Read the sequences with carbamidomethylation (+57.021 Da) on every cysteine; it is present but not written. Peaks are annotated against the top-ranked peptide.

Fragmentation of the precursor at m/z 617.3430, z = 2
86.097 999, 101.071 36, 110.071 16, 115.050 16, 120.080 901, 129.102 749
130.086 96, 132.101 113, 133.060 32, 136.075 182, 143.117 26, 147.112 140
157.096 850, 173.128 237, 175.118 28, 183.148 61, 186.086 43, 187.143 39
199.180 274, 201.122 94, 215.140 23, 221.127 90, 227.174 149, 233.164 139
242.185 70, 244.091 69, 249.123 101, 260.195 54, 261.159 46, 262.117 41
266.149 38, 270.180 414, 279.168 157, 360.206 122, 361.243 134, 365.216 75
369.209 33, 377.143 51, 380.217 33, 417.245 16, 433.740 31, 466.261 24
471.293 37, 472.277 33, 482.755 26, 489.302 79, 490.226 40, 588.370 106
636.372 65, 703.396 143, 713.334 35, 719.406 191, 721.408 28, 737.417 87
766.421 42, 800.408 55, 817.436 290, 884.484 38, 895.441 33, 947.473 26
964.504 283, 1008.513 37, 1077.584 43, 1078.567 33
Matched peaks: [(147.112, "y1"), (260.195, "y2"), (361.243, "y3"), (489.302, "y4"), (588.370, "y5"), (703.396, "y6"), (817.436, "y7"), (964.504, "y8"), (482.755, "y8++"), (1077.584, "y9"), (157.096, "b1"), (270.180, "b2"), (417.245, "b3"), (130.086, "y1-NH3"), (471.293, "y4-H2O"), (472.277, "y4-NH3"), (800.408, "y7-NH3"), (947.473, "y8-NH3"), (129.102, "a1"), (242.185, "a2"), (187.143, "internal TL-CO"), (215.140, "internal TL"), (233.164, "internal LF-CO"), (261.159, "internal LF"), (262.117, "internal FN"), (377.143, "internal FND"), (490.226, "internal LFND"), (86.097, "imm. L/I"), (101.071, "imm. Q"), (120.080, "imm. F")]
Peptide call: [+43.0058]-LLFNDVQTLK
Probability correct: 0.99
Elemental formula: C56H92N14O17; Monoisotopic mass: 1232.6765 Da; Intensity explained: 69%; Bonds covered: 9 of 9; From protein: Plectin (PLEC, Q15149); Species: Homo sapiens; Precursor neutral mass: 1232.671 Da; Residues the ladder does not order: none

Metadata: Sample species: Homo sapiens. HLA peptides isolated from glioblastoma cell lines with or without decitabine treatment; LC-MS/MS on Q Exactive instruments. Experimental condition: material: glioblastoma cell line cells. The experiment used HCD for fragmentation.